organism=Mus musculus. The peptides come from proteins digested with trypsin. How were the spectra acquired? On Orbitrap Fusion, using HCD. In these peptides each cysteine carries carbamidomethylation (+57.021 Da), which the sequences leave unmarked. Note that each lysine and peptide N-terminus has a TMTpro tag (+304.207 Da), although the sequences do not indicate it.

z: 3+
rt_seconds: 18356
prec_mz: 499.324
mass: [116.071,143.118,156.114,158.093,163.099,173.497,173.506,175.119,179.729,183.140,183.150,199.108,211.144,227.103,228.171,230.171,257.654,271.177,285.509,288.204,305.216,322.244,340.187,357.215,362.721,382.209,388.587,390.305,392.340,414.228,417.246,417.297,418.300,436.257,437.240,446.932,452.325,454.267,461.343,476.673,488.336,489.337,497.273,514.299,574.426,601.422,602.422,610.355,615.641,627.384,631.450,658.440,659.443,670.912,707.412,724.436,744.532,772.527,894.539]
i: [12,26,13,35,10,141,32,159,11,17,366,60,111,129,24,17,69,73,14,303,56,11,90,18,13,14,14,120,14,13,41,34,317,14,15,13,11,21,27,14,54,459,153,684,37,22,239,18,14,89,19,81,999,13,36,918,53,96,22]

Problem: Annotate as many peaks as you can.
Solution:
y1 175.119
y2 288.204
y3 417.246
y4 514.299
y4(2+) 257.654
y5 627.384
y6 724.436
y6(2+) 362.721
y8 894.539
b1 418.300
b2 489.337
b3 602.422
b4 659.443
b5 772.527
y1-NH3 158.093
y2-NH3 271.177
y4-NH3 497.273
y5-NH3 610.355
y6-NH3 707.412
a1 390.305
a2 461.343
a3 574.426
a4 631.450
a5 744.532
IP-CO internal 183.150
PE-CO internal 199.108
IP internal 211.144
PE internal 227.103
LPE internal 340.187
PLPE internal 437.240
whole tag 305.216

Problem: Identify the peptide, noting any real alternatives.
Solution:
#1 LALGIPLPELR: fairly high
#2 IALGLPIPEIR: very low
The I/L forms fit the peaks equally well.

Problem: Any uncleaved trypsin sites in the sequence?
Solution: No site was missed.

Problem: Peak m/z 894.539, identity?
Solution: The identity of the m/z 894.539 peak is y8: the last 8 residues (GIPLPELR), charge 1+.

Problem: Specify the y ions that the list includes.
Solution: y1, y2, y3, y4, y5, y6 and y8.

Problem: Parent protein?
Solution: Multifunctional protein CAD (Cad, B2RQC6), residues 709 to 719; the same sequence is also encoded elsewhere (other genes: 1).